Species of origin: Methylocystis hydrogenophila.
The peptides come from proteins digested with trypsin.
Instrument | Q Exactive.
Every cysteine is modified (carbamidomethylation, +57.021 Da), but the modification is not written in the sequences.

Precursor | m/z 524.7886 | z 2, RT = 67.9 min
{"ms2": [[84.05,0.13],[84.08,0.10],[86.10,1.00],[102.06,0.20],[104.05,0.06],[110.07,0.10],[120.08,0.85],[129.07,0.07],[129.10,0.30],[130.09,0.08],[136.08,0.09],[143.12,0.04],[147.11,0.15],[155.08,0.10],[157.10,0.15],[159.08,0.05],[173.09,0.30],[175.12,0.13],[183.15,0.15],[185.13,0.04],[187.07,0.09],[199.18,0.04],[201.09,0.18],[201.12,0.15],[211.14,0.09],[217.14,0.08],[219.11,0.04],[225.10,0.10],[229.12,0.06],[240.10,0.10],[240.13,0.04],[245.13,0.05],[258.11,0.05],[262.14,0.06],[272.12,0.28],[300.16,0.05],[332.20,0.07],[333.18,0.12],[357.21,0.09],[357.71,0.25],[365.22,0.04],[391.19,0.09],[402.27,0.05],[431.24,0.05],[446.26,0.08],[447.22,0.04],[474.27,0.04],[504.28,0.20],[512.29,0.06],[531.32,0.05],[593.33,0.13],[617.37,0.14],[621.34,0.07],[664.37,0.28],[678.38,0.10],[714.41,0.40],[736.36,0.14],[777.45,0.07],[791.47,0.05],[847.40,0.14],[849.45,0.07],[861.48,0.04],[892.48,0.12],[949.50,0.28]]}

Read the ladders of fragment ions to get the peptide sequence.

The precursor appears at m/z 524.7886 with charge 2+; its neutral mass is 1047.563 Da.

For the y series, read from the C-terminus and start from water plus a proton (19.018):
y1 147.11: +128.09 = K
y2 262.14: +115.03 = D
y3 333.18: +71.04 = A
y4 446.26: +113.08 = L/I
y5 593.33: +147.07 = F
y6 664.37: +71.04 = A
y7 777.45: +113.08 = L/I
y8 892.48: +115.03 = D
y9 949.50: +57.02 = G
Subtracting the last y ion from MH+: 99.07 = V

The b series goes from the N-terminus, and its starting value is a proton (1.007):
b(n) 157.10: +156.09 = a gap that may be R, or G + V (this step gives no order)
b(n) 272.12: +115.02 = D

VGDIAFLADK, calculated mass 1047.560 Da, is the peptide that was matched. The masses do not tell L from I, so that choice is not read from the ladders.

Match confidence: 0.99
Matched peaks:
84.08  imm. K-NH3
86.10  imm. L/I
120.08  imm. F
129.10  a2
130.09  y1-NH3
147.11  y1
157.10  b2
159.08  internal AD-CO
185.13  internal IA
187.07  internal AD
201.12  internal DI-CO
219.11  internal AF
229.12  internal DI
262.14  y2
272.12  b3
300.16  internal DIA
332.20  internal IAF
333.18  y3
446.26  y4
447.22  internal DIAF
593.33  y5
664.37  y6
777.45  y7
892.48  y8
949.50  y9